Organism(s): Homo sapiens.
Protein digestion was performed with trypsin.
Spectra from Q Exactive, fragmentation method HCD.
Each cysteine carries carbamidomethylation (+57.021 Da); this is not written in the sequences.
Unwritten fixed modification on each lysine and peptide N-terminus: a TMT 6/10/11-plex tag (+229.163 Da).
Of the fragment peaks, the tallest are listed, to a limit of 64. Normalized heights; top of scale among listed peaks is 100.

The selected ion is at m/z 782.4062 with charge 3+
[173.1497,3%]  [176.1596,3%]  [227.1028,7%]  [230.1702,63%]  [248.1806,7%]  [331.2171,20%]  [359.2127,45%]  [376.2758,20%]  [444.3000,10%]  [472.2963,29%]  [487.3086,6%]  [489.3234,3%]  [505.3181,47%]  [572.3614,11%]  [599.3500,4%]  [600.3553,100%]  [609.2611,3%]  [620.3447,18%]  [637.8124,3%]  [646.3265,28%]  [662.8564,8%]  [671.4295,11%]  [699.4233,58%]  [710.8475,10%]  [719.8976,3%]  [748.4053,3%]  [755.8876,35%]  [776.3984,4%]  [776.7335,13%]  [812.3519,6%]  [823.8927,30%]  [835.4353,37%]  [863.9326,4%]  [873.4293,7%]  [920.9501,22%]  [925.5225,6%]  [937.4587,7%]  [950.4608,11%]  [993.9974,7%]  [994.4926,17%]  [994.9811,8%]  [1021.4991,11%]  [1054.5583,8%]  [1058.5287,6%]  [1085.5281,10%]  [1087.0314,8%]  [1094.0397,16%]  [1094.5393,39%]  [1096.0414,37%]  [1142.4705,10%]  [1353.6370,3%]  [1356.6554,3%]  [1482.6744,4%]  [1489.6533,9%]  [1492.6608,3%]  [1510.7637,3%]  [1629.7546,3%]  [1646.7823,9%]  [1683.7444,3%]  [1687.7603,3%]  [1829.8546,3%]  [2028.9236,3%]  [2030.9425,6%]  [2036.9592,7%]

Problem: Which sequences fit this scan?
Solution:
1. ELQVPEENRADSQDEK (confidence 99%)

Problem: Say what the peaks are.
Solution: 227.1028 [PE internal] | 230.1702 [intact tag] | 331.2171 [a(1)+] | 359.2127 [b(1)+] | 376.2758 [y(1)+] | 444.3000 [a(2)+] | 472.2963 [b(2)+] | 487.3086 [y(2)-H2O+] | 505.3181 [y(2)+] | 572.3614 [a(3)+] | 600.3553 [b(3)+] | 620.3447 [y(3)+] | 637.8124 [y(9)-NH3++] | 646.3265 [y(9)++] | 662.8564 [b(9)++] | 671.4295 [a(4)+] | 699.4233 [b(4)+] | 710.8475 [y(10)++] | 748.4053 [y(4)+] | 755.8876 [b(11)++] | 776.3984 [precursor-H2O+++] | 776.7335 [precursor-NH3+++] | 823.8927 [y(12)++] | 835.4353 [y(5)+] | 873.4293 [y(13)++] | 920.9501 [b(14)++] | 925.5225 [b(6)+] | 937.4587 [y(14)++] | 950.4608 [y(6)+] | 993.9974 [y(15)++] | 1021.4991 [y(7)+] | 1054.5583 [b(7)+] | 1510.7637 [b(11)+] | 1629.7546 [y(12)-NH3+] | 1646.7823 [y(12)+]

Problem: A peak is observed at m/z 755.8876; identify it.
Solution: Peak m/z 755.8876 -> b(11)++: the first 11 residues (ELQVPEENRAD), charge 2+.

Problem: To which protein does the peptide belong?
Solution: Rho guanine nucleotide exchange factor 35 (ARHGEF35, A5YM69), residues 329 to 344 (shared; other genes: 1).